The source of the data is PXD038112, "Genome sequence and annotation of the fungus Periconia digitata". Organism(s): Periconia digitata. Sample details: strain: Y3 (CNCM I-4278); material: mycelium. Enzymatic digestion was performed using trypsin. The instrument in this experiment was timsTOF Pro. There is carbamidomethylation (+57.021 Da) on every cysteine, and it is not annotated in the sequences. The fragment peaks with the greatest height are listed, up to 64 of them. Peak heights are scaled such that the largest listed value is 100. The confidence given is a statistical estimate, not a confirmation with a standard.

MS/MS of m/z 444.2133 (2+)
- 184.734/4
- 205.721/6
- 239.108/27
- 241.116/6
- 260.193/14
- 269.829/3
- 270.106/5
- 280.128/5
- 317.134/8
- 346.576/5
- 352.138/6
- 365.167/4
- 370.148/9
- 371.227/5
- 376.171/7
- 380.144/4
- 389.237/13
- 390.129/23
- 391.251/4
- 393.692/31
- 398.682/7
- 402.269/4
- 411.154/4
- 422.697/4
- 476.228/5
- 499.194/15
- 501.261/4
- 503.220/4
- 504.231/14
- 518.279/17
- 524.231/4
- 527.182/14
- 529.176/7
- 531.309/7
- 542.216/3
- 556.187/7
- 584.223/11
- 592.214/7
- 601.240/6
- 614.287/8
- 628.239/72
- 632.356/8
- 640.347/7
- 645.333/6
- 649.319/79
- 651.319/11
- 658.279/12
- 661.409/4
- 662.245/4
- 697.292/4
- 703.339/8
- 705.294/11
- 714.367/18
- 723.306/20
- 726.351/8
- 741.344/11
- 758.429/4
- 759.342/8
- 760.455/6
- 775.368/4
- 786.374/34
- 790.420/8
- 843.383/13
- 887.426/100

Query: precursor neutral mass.
(m/z − 1.00728) × 2 = 886.412 Da.

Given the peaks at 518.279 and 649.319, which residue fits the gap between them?
Spacing 131.040 -> methionine (M), residue mass 131.040.

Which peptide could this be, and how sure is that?
THMEELK (0.99)

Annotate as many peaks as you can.
260.193 y2, 352.138 b3-18, 370.148 b3, 371.227 y3-18, 389.237 y3, 390.129 internal-MEE, 393.692 y6(2+), 499.194 b4, 518.279 y4, 628.239 b5, 649.319 y5, 723.306 b6-18, 786.374 y6, 887.426 precursor

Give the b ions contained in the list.
b3, b4 and b5.

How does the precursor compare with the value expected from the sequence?
Calculation gives m/z 444.2182, hence an error of -11.0 ppm.

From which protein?
Septin-type G domain-containing protein (PDIGIT_LOCUS218, A0A9W4TZ78), residues 310 to 316.